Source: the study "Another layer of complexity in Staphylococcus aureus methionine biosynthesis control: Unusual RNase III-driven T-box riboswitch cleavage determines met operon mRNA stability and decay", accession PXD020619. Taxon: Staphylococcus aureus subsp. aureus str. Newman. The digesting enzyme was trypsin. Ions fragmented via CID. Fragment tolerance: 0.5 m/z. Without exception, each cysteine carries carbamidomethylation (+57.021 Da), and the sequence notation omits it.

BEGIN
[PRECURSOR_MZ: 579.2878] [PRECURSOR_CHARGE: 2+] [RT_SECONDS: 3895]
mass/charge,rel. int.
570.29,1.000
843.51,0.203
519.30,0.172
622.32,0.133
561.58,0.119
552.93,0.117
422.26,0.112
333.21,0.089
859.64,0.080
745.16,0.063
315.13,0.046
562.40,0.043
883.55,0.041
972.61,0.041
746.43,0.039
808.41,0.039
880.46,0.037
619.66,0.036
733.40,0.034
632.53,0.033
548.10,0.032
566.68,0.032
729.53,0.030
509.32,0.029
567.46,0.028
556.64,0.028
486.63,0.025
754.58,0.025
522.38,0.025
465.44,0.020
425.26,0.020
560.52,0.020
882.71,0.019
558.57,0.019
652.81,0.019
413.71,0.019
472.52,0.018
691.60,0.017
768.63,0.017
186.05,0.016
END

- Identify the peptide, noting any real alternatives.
  QGEPNLWTGR
P(correct): 0.99

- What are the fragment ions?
  p-H2O^2+	570.29
y7	843.51
y4	519.30
b6-NH3	622.32
y7^2+	422.26
y3	333.21
b3	315.13
y8	972.61
y6	746.43
b7-NH3	808.41
y5	632.53
b5-NH3	509.32

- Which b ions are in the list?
  b3.

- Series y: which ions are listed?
  y3, y4, y5, y6, y7 and y8.

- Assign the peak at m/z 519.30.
  m/z 519.30 is labelled y4, which refers to the last 4 residues (WTGR), charge 1+.

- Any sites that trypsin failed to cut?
  The peptide contains none.